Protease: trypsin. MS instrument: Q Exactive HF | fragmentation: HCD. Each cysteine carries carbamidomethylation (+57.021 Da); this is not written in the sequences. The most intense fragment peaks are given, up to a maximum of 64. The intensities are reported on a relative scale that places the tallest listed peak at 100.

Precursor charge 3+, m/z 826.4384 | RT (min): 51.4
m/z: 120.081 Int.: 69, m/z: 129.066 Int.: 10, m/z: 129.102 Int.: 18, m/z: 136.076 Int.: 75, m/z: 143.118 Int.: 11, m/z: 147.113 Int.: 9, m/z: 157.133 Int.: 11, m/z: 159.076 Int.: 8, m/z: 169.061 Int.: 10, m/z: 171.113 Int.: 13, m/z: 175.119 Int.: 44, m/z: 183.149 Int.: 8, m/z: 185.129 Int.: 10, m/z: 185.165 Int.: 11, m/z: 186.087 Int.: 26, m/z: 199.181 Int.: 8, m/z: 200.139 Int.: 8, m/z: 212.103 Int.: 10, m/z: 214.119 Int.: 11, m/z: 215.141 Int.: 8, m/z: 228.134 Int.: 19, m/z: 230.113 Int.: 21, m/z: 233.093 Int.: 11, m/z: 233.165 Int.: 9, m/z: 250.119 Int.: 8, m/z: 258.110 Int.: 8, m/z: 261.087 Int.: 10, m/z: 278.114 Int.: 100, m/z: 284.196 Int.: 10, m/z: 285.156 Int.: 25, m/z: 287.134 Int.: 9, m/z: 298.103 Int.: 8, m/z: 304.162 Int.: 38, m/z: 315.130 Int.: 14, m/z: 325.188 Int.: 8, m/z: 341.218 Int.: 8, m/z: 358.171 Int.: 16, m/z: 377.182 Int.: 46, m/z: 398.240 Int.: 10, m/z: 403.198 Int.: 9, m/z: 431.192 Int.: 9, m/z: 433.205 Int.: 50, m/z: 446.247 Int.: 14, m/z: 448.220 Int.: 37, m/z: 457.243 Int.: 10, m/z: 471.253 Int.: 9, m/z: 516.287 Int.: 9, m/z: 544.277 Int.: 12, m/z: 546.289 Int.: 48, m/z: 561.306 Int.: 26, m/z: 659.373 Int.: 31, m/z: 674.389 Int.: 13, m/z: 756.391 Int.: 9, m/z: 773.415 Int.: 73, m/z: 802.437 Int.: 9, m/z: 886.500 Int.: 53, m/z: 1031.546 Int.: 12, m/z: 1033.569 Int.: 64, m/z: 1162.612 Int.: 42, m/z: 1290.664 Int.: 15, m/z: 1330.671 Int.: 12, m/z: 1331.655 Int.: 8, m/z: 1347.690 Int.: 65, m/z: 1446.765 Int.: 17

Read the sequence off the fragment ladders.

The neutral mass calculated from the precursor m/z 826.4384 and charge 3+ is 2476.293 Da.

y ions read from the C-terminal end; the starting point is water plus a proton (19.018):
y1 175.119: +156.101 = R
y2 304.162: +129.043 = E
y3 433.205: +129.043 = E
y4 546.289: +113.084 = L/I
y5 659.373: +113.084 = L/I
y6 773.415: +114.042 = N
y7 886.500: +113.085 = L/I
y8 1033.569: +147.069 = F
y9 1162.612: +129.043 = E
y10 1290.664: +128.052 = Q
y11 1347.690: +57.026 = G
y12 1446.765: +99.075 = V
Taking the last y ion from MH+ leaves 1030.54 = an unread stretch

Here is the b series, read from the N-terminus and starting from a proton (1.007):
b2 278.114: +277.107 = perhaps N + Y (order unknown)
b3 377.182: +99.068 = V
b4 448.220: +71.038 = A
b5 561.306: +113.086 = L/I
b6 674.389: +113.083 = L/I
b ion 1031.546: +357.157 = an unread stretch

Partial sequence: [277.107 Da]VALL[357.157 Da]VGQEFLNLLEER. Leu and Ile weigh the same, so both are written L.

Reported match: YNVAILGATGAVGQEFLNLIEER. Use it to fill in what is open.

277.107: YN, 277.106 by calculation
357.157: GATGA, 357.165 by calculation
Its calculated mass is 2476.296 Da, and the precursor gives 2476.293.

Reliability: confident
Ion assignments: 120.081 is imm(F); 129.066 is GA internal; 136.076 is imm(Y); 143.118 is VA-CO internal; 157.133 is AI-CO internal; 159.076 is TG internal; 171.113 is VA internal; 175.119 is y1; 185.129 is AI internal; 186.087 is GQ internal; 200.139 is LN-CO internal; 212.103 is GAT-H2O internal; 214.119 is NV internal; 228.134 is LN internal; 230.113 is GAT internal; 250.119 is a2; 258.110 is QE internal; 261.087 is b2-NH3; 278.114 is b2; 284.196 is VAI internal; 285.156 is NVA internal; 287.134 is y2-NH3; 304.162 is y2; 315.130 is GQE internal; 341.218 is LNL internal; 377.182 is b3; 398.240 is NVAI internal; 431.192 is b4-NH3; 433.205 is y3; 448.220 is b4; 544.277 is b5-NH3; 546.289 is y4; 561.306 is b5; 659.373 is y5; 674.389 is b6; 756.391 is y6-NH3; 773.415 is y6; 886.500 is y7; 1031.546 is b11; 1033.569 is y8; 1162.612 is y9; 1290.664 is y10; 1330.671 is y11-NH3; 1347.690 is y11; 1446.765 is y12